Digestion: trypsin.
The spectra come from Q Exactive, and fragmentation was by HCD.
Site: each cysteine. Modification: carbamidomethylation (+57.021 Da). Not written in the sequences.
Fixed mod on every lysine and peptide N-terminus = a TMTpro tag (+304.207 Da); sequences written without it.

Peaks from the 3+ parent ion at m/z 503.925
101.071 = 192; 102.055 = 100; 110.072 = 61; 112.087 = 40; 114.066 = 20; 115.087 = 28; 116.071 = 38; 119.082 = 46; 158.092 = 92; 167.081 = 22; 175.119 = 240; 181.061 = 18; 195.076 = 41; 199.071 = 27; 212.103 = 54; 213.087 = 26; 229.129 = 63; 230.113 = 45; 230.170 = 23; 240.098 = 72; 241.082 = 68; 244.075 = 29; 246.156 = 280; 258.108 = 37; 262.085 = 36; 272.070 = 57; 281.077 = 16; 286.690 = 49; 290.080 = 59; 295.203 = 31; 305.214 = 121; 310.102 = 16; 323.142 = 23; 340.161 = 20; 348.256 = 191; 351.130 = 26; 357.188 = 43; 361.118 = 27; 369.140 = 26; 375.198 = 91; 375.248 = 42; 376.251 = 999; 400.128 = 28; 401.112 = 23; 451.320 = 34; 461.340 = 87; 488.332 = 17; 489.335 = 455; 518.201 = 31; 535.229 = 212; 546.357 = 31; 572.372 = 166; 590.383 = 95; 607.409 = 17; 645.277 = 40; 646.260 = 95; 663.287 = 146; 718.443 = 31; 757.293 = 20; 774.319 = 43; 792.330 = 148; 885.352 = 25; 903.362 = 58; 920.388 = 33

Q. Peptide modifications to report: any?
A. Negative.

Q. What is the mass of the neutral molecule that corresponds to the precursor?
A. It is 1508.753 Da, since (m/z − 1.00728) × 3 gives that value.

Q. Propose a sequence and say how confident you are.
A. AITQEQCEAR
Conf.: 99%

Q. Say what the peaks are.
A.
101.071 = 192 [Imm-Q]; 102.055 = 100 [Imm-E]; 110.072 = 61 [unassigned]; 112.087 = 40 [Imm-R-NH3]; 114.066 = 20 [unassigned]; 115.087 = 28 [unassigned]; 116.071 = 38 [unassigned]; 119.082 = 46 [unassigned]; 158.092 = 92 [y1-NH3]; 167.081 = 22 [unassigned]; 175.119 = 240 [y1]; 181.061 = 18 [unassigned]; 195.076 = 41 [unassigned]; 199.071 = 27 [unassigned]; 212.103 = 54 [int(TQ-H2O)]; 213.087 = 26 [unassigned]; 229.129 = 63 [y2-NH3]; 230.113 = 45 [int(TQ)]; 230.170 = 23 [unassigned]; 240.098 = 72 [int(QE-H2O)]; 241.082 = 68 [unassigned]; 244.075 = 29 [unassigned]; 246.156 = 280 [y2]; 258.108 = 37 [int(QE)]; 262.085 = 36 [int(CE-CO)]; 272.070 = 57 [int(CE-H2O)]; 281.077 = 16 [unassigned]; 286.690 = 49 [unassigned]; 290.080 = 59 [int(CE)]; 295.203 = 31 [unassigned]; 305.214 = 121 [intact tag]; 310.102 = 16 [unassigned]; 323.142 = 23 [y5-H2O^2]; 340.161 = 20 [unassigned]; 348.256 = 191 [a1]; 351.130 = 26 [unassigned]; 357.188 = 43 [y3-H2O]; 361.118 = 27 [int(CEA)]; 369.140 = 26 [unassigned]; 375.198 = 91 [y3]; 375.248 = 42 [unassigned]; 376.251 = 999 [b1]; 400.128 = 28 [unassigned]; 401.112 = 23 [unassigned]; 451.320 = 34 [unassigned]; 461.340 = 87 [a2]; 488.332 = 17 [unassigned]; 489.335 = 455 [b2]; 518.201 = 31 [y4-NH3]; 535.229 = 212 [y4]; 546.357 = 31 [unassigned]; 572.372 = 166 [b3-H2O]; 590.383 = 95 [b3]; 607.409 = 17 [unassigned]; 645.277 = 40 [y5-H2O]; 646.260 = 95 [y5-NH3]; 663.287 = 146 [y5]; 718.443 = 31 [b4]; 757.293 = 20 [unassigned]; 774.319 = 43 [y6-H2O]; 792.330 = 148 [y6]; 885.352 = 25 [unassigned]; 903.362 = 58 [y7-NH3]; 920.388 = 33 [y7]

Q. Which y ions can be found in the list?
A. y1, y2, y3, y4, y5, y6 and y7.

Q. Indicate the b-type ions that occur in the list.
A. b1, b2, b3 and b4.

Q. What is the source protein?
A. Lysosomal alpha-glucosidase (GAA, P10253), residues 97 to 106.

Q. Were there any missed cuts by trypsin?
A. None.